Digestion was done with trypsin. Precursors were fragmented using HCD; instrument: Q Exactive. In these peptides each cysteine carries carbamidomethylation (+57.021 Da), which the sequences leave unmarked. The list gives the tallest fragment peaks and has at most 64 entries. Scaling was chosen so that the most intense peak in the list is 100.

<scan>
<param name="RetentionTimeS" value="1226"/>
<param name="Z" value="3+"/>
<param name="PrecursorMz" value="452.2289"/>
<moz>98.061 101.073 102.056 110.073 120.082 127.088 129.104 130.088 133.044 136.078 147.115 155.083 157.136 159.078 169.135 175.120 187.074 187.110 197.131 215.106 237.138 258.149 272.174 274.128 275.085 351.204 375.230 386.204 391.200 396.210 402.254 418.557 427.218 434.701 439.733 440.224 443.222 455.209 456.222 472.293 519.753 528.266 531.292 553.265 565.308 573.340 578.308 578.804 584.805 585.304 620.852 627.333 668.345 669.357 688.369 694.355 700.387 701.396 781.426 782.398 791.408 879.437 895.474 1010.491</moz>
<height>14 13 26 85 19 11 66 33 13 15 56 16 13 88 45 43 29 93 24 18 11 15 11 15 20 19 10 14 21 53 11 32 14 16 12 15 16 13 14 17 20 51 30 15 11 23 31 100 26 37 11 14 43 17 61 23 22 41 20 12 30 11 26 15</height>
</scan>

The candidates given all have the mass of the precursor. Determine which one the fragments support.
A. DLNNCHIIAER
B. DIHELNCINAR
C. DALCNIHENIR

Final answer: C, DALCNIHENIR.

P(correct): 99%
Peak identities:
imm E 102.056
imm H 110.073
imm C(cam) 133.044
a2+ 159.078
y1+ 175.120
b2+ 187.074
y3+ 402.254
y7-NH3++ 439.733
y8-NH3++ 519.753
y8++ 528.266
y4+ 531.292
y9++ 584.805
y9++ iso1 585.304
y5+ 668.345
y6+ 781.426
y7+ 895.474